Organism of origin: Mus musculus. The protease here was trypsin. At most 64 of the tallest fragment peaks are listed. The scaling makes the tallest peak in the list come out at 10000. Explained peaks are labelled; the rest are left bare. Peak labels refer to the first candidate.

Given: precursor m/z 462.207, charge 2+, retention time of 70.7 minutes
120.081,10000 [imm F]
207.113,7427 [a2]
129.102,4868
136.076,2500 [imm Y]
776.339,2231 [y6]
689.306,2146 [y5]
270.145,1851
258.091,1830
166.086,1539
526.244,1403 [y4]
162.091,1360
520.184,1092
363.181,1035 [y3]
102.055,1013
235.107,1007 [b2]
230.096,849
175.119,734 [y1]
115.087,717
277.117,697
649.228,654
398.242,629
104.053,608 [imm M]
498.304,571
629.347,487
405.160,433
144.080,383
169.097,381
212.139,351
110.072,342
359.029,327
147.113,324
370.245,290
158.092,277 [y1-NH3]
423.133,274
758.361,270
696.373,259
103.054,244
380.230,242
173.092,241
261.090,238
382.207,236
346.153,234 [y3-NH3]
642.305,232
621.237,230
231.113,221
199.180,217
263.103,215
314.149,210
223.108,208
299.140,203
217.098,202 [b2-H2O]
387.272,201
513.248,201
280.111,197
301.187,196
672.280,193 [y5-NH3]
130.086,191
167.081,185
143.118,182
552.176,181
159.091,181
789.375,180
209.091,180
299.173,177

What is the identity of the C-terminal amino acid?
Arginine (R).

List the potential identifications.
  FSYYGMR (0.99)